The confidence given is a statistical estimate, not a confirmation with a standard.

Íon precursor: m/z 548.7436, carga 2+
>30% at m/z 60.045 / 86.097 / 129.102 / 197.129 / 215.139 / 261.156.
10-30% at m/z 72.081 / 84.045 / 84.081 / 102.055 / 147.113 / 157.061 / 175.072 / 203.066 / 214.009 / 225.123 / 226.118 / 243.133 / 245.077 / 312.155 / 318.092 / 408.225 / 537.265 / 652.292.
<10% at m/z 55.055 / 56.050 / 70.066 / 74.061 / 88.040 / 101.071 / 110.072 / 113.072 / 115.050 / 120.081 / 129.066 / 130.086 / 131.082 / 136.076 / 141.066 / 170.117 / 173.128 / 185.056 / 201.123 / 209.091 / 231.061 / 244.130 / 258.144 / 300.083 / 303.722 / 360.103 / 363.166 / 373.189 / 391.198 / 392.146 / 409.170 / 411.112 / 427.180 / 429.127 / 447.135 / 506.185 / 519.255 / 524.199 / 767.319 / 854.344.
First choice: ELSDDEFNK
Estimated probability: 99%
Molecular formula: C46H69N11O20
Mass error: +0.6 ppm
Share of listed intensity explained: 72%
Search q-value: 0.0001
From protein: Phosphoketolase (FTRO_0080320, A0A3F3H105)
Protein positions: 693-701
Residues the ladder does not order: E1-L2
Interpreted peaks: [(215.139, "a2+"), (86.097, "imm L/I"), (129.102, "y1-H2O+"), (60.045, "imm S"), (261.156, "y2+"), (408.225, "y3+"), (225.123, "b2-H2O+"), (147.113, "y1+"), (84.045, "imm E-H2O"), (102.055, "a1+"), (84.081, "imm K-NH3"), (203.066, "internal SD"), (652.292, "y5+"), (318.092, "internal SDD"), (245.077, "internal DE"), (243.133, "b2+"), (175.072, "internal SD-CO"), (537.265, "y4+"), (312.155, "b3-H2O+"), (130.086, "y1-NH3+"), (447.135, "internal SDDE"), (173.128, "internal LS-CO"), (120.081, "imm F"), (244.130, "y2-NH3+"), (767.319, "y6+"), (392.146, "internal DEF"), (360.103, "internal DDE"), (854.344, "y7+"), (300.083, "internal SDD-H2O"), (201.123, "internal LS"), (519.255, "y4-H2O+"), (391.198, "y3-NH3+"), (231.061, "internal DD"), (185.056, "internal SD-H2O"), (88.040, "imm D"), (506.185, "internal DEFN"), (427.180, "b4-H2O+")]

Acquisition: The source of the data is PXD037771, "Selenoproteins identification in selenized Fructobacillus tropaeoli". The sample is from Fructobacillus tropaeoli. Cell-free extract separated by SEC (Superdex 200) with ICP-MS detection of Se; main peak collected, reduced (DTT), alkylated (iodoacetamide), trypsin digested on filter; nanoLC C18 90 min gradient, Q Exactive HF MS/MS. Sample details: strain: CRL 2034; material: cell-free extract; medium: MRSf; time: 24 h growth; extract: size-exclusion chromatography selenium peak fraction, trypsin digest. Proteins were proteolysed with trypsin. Run on Q Exactive HF, fragmented with HCD.